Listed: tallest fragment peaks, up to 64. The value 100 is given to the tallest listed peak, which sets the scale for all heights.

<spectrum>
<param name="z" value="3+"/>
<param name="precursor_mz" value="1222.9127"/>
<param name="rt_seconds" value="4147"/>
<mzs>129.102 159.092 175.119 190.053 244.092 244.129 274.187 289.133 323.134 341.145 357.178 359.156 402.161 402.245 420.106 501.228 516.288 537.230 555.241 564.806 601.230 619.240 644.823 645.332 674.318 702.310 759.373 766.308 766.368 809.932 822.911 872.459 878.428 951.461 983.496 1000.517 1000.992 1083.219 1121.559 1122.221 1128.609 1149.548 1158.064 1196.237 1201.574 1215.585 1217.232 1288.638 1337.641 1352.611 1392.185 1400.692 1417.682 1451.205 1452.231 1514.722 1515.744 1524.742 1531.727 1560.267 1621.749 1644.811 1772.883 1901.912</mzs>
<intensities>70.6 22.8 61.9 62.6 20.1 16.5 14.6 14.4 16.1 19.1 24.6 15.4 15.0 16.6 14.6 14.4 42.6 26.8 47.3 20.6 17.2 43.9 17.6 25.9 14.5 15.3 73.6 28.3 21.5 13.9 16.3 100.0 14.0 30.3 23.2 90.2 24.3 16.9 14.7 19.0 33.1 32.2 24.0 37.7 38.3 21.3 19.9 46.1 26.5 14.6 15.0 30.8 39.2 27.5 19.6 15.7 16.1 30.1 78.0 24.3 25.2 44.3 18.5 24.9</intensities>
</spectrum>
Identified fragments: 175.119 -> y_1 +R, 274.187 -> y_2 +V, 402.245 -> y_3 +Q, 516.288 -> y_4 +N, 645.332 -> y_5 +E, 759.373 -> y_6 +N, 872.459 -> y_7 +L, 1000.517 -> y_8 +Q, 1128.609 -> y_9 +K, 564.806 -> y_9^2, 1288.638 -> y_10 +C(cam), 644.823 -> y_10^2, 1417.682 -> y_11 +E, 1531.727 -> y_12 +N, 766.368 -> y_12^2, 1644.811 -> y_13 +L, 822.911 -> y_13^2, 1772.883 -> y_14 +Q, 1901.912 -> y_15 +E, 951.461 -> y_15^2, 1000.992 -> y_16^2 +V, 1158.064 -> y_18^2 +QW, 1215.585 -> y_19^2 +D, 1400.692 -> y_22^2 +KEL, 1451.205 -> y_23^2 +T, 1524.742 -> y_24^2 +F, 1560.267 -> y_25^2 +A, 1121.559 -> y_27^3 +DK, 190.053 -> b_1 +(ac)-M(ox), 420.106 -> b_3 +DD, 619.240 -> b_5 +KA, 766.308 -> b_6 +F, 1352.611 -> b_11, 983.496 -> y_8-17, 878.428 -> y_14-17^2, 1149.548 -> y_18-17^2, 1392.185 -> y_22-17^2, 1515.744 -> y_24-18^2, 555.241 -> b_5-64, 601.230 -> b_5-18, 702.310 -> b_6-64, 1201.574 -> precursor-64^3, 1217.232 -> precursor-17^3, 244.092 -> internal DQ, 244.129 -> internal DK, 289.133 -> internal C(cam)K, 357.178 -> internal LDQ, 359.156 -> internal DDK, 159.092 -> imm W
Candidate: (ac)-M(ox)DDKAFTKELDQWVEQLNEC(cam)KQLNENQVR
Confidence: 0.99
PTMs: acetylation on the N-terminus, oxidation on M1 and carbamidomethylation on C20
Calculated monoisotopic mass: 3665.7090 Da
Error: +2.0 ppm
Explained intensity: 81%
Source protein: Serine/threonine-protein phosphatase 2A catalytic subunit beta isoform (PPP2CB, P62714)
Position in protein: 1-29
Precursor neutral mass: 3665.716 Da
Residues the ladder does not order: K8-L10, Q12-W13

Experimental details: Sample: Homo sapiens. Experimental condition: clinical group: histologically normal; time: fetal; material: ovary; extract: basic reversed-phase peptide fractionation; method: basic reversed-phase fractionation, LTQ Orbitrap Elite; fraction: 17. Proteolytic enzyme: trypsin. The experiment used HCD for fragmentation.